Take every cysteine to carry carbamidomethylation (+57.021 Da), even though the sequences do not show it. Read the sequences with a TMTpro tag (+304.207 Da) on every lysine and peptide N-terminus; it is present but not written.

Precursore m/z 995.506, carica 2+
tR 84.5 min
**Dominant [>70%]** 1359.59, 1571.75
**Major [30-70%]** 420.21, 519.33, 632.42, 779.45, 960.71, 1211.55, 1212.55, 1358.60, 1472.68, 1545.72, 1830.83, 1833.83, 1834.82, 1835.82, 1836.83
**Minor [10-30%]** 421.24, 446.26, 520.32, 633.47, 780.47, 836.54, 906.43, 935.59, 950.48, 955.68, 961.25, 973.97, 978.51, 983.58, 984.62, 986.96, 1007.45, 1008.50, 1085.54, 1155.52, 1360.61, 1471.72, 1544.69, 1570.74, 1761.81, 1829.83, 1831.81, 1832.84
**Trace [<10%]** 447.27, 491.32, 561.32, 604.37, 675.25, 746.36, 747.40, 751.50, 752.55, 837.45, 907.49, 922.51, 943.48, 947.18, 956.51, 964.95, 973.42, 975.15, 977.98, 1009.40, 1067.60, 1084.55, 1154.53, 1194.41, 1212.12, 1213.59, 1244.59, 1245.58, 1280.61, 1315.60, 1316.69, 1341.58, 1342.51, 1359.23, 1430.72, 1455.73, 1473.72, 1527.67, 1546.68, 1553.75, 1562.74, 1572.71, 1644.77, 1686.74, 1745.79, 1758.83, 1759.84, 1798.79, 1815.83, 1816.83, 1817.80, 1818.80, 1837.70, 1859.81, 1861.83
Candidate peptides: {"DVIFGFTCANDVTAR": "very high"}
Modified residues: only the fixed ones
Monoisotopic mass: 1988.9951 Da
Intensity explained: 33%
Bonds covered: 12 of 14
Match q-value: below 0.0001
Protein: 5-carboxymethyl-2-hydroxymuconate delta-isomerase (KY5_5724, A0A291QGK8)
Species: Streptomyces formicae
Observed mass: 1988.997 Da
Fragment annotation:
mz,ion
420.21,b1
632.42,b3
519.33,b2
1358.60,y12
1211.55,y11
779.45,b4
446.26,y4
633.47,b3 iso1
780.47,b4 iso1
1570.74,y14
1007.45,y9
1471.72,y13
1544.69,b11
983.58,b6
836.54,b5
520.32,b2 iso1
421.24,b1 iso1
906.43,y8
1154.53,y10
1084.55,b7
837.45,b5 iso1
447.27,y4 iso1
1194.41,y11-NH3
751.50,a4
746.36,y7
491.32,a2
604.37,a3
1315.60,b9
1341.58,y12-NH3
1815.83,b14
1244.59,b8
675.25,y6
1527.67,b11-NH3
1342.51,y12-NH3 iso1
1798.79,b14-NH3
747.40,y7 iso1
561.32,y5
1553.75,y14-NH3
1067.60,b7-NH3

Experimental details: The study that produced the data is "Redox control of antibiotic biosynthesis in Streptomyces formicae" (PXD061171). Sample: Streptomyces formicae. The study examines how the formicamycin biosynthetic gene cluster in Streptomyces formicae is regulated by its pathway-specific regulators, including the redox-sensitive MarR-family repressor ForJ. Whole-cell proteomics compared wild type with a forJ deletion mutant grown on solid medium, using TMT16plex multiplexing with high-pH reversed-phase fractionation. The proteins had been digested by trypsin. Note that the data were acquired on Orbitrap Eclipse with CID fragmentation. Fragment tolerance: 0.5 m/z.